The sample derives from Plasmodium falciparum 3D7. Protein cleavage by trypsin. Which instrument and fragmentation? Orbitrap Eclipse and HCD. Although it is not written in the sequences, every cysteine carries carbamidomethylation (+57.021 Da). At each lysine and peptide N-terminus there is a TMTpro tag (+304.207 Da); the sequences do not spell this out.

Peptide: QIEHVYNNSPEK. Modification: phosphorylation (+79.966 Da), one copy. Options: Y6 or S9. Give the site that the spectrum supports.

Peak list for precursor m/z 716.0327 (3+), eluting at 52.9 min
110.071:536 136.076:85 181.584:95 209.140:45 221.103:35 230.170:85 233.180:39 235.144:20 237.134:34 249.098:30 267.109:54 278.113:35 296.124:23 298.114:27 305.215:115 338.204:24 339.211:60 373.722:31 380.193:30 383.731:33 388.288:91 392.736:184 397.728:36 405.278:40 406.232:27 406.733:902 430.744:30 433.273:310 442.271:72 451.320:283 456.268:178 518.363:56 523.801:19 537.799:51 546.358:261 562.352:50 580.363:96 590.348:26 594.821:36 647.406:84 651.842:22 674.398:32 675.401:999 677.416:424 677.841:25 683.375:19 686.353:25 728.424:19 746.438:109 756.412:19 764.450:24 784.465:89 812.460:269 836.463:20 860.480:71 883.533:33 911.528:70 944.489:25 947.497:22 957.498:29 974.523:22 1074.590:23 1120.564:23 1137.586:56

b6 2+ at 537.799, b7 2+ at 594.821 and b6 at 1074.590 can be explained by S9 but not by Y6. The modified site is S9, giving QIEHVYNNS(ph)PEK.

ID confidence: 0.99
Fragment annotation:
  451.320 y1
  580.363 y2
  677.416 y3
  339.211 y3 2+
  433.273 b1
  546.358 b2
  675.401 b3
  812.460 b4
  406.733 b4 2+
  911.528 b5
  456.268 b5 2+
  1074.590 b6
  537.799 b6 2+
  594.821 b7 2+
  651.842 b8 2+
  562.352 y2-H2O
  746.438 y4-H3PO4
  373.722 y4-H3PO4 2+
  860.480 y5-H3PO4
  430.744 y5-H3PO4 2+
  974.523 y6-H3PO4
  1137.586 y7-H3PO4
  397.728 b4-H2O 2+
  686.353 b9-H3PO4 2+
  405.278 a1
  518.363 a2
  647.406 a3
  784.465 a4
  883.533 a5
  683.375 parent-H3PO4 3+
  209.140 HV-CO internal
  237.134 HV internal
  249.098 EH-H2O internal
  267.109 EH internal
  278.113 YN internal
  380.193 IEH internal
  110.071 immonium H
  136.076 immonium Y
  305.215 tag ion